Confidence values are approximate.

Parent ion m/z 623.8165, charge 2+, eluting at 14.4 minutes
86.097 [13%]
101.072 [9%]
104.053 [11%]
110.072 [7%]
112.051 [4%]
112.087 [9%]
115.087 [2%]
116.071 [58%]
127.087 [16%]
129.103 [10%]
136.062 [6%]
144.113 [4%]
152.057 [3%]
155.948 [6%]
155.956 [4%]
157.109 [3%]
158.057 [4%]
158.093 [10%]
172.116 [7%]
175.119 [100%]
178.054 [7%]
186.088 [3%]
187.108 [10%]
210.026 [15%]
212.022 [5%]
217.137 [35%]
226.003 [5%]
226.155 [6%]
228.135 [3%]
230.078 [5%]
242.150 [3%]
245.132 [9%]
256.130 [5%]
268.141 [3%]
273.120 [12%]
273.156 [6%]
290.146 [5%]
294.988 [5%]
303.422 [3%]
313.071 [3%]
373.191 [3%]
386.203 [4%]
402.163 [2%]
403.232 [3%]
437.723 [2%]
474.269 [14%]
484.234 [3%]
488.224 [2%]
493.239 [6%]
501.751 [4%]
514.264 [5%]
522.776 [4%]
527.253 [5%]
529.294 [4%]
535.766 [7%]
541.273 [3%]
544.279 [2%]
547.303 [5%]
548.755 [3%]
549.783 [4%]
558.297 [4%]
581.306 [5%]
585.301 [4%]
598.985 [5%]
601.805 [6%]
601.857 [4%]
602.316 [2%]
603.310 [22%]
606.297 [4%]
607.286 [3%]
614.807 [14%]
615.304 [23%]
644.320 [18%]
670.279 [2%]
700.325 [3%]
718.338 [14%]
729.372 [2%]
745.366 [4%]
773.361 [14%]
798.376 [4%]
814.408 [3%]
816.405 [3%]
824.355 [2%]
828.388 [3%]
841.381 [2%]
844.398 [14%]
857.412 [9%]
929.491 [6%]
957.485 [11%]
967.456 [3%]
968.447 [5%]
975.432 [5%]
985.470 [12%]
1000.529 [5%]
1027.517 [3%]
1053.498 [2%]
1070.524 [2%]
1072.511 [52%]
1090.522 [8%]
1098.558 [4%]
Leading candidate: MLQRDEALDR
Confidence: firm, 99%
Could also be: none close
Monoisotopic mass: 1245.6136 Da
Error: +3.9 ppm
Intensity explained: 59%
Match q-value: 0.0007
Source protein: Ribonuclease Y (rny, A0A0S4KVB0)
Protein positions: 96-105
Protein's organism: Candidatus Nitrospira
Order not fixed by the main ion series: none
Annotated peaks: L/I immonium 86.097 | Q immonium 101.072 | M immonium 104.053 | R-NH3 immonium 112.087 | y(1)-H2O 157.109 | y(1)-NH3 158.093 | y(1) 175.119 | a(2) 217.137 | internal-LQ 242.150 | b(2) 245.132 | y(2)-NH3 273.120 | y(2) 290.146 | b(3) 373.191 | y(3)-NH3 386.203 | y(3) 403.232 | y(7)(2+) 437.723 | y(4) 474.269 | y(8)-NH3(2+) 493.239 | y(8)(2+) 501.751 | b(4) 529.294 | y(9)-NH3(2+) 549.783 | y(9)(2+) 558.297 | y(5)-H2O 585.301 | y(5) 603.310 | prec-H2O(2+) 614.807 | prec-NH3(2+) 615.304 | b(5) 644.320 | y(6)-H2O 700.325 | y(6) 718.338 | a(6) 745.366 | b(6) 773.361 | a(7) 816.405 | b(7) 844.398 | y(7)-NH3 857.412 | a(8) 929.491 | b(8) 957.485 | y(8)-NH3 985.470 | b(9) 1072.511 | y(9)-NH3 1098.558

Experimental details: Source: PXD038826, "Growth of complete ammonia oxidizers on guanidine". Organism of origin: Candidatus Nitrospira inopinata. Enzyme: trypsin. Instrument and fragmentation method: Q Exactive HF, HCD.